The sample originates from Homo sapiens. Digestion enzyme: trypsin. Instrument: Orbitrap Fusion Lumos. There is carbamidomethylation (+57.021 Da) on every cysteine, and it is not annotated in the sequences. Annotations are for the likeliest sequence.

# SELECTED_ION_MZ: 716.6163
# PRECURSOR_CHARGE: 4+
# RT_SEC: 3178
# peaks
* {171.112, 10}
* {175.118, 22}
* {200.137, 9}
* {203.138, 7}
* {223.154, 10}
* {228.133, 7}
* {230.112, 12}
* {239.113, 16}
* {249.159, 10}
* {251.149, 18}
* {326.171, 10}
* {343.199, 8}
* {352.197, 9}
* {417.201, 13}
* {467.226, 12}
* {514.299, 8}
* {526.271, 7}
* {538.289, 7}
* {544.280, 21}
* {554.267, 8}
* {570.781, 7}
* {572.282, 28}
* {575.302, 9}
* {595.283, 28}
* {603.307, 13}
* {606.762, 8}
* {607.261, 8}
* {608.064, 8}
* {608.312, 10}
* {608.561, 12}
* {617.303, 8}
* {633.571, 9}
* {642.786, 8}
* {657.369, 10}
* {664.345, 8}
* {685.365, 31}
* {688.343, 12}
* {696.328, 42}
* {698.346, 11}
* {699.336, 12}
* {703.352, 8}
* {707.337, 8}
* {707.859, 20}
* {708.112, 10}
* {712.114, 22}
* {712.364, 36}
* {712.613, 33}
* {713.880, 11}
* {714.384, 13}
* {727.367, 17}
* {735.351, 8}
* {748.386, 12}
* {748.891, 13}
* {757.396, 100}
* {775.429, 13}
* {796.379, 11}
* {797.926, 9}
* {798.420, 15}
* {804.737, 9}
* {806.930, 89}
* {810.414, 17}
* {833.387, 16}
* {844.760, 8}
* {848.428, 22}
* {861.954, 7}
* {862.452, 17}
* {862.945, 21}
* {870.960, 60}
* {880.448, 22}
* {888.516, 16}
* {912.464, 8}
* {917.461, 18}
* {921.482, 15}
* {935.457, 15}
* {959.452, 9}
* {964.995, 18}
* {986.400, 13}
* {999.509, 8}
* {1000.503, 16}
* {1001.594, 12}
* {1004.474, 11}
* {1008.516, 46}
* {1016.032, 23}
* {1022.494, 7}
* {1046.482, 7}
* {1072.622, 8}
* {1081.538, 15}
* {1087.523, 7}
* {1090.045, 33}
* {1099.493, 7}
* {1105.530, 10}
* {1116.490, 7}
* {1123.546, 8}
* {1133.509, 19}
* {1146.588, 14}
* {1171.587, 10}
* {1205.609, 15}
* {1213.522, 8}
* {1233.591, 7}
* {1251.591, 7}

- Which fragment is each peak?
  175.118 = y1 +R, 467.226 = y3 +YE, 595.283 = y4 +Q, 696.328 = y5 +T, 833.387 = y6 +H, 417.201 = y6²⁺, 1171.587 = y9 +PLQ, 664.345 = y10²⁺ +R, 713.880 = y11²⁺ +V, 757.396 = y12²⁺ +S, 806.930 = y13²⁺ +V, 538.289 = y13³⁺, 870.960 = y14²⁺ +Q, 921.482 = y15²⁺ +T, 964.995 = y16²⁺ +S, 1008.516 = y17²⁺ +S, 1090.045 = y18²⁺ +Y, 1146.588 = y19²⁺ +L, 810.414 = y20³⁺ +H, 917.461 = y23³⁺ +GYT, 688.343 = y23⁴⁺, 171.112 = b2 +LG, 572.282 = b5 +YTH, 685.365 = b6 +L, 848.428 = b7 +Y, 935.457 = b8 +S, 1022.494 = b9 +S, 1123.546 = b10 +T, 1251.591 = b11 +Q, 1016.032 = b18²⁺, 748.386 = y12-H2O²⁺, 797.926 = y13-H2O²⁺, 798.420 = y13-NH3²⁺, 861.954 = y14-H2O²⁺, 862.452 = y14-NH3²⁺, 999.509 = y17-H2O²⁺, 1081.538 = y18-NH3²⁺, 554.267 = b5-H2O, 1004.474 = b9-H2O, 1105.530 = b10-H2O, 1233.591 = b11-H2O, 617.303 = b11-H2O²⁺, 657.369 = a6, 712.114 = parent-H2O⁴⁺, 712.364 = parent-NH3⁴⁺, 200.137 = int(QV-CO), 223.154 = int(HL-CO), 228.133 = int(QV), 230.112 = int(TQ), 239.113 = int(TH), 251.149 = int(HL), 352.197 = int(THL), 712.613 = parent-NH3⁴⁺+i, 714.384 = y11²⁺+i, 748.891 = y12-H2O²⁺+i

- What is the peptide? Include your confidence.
  LGYTHLYSSTQVSVRPLQHTQYER
Confidence in the match: 99%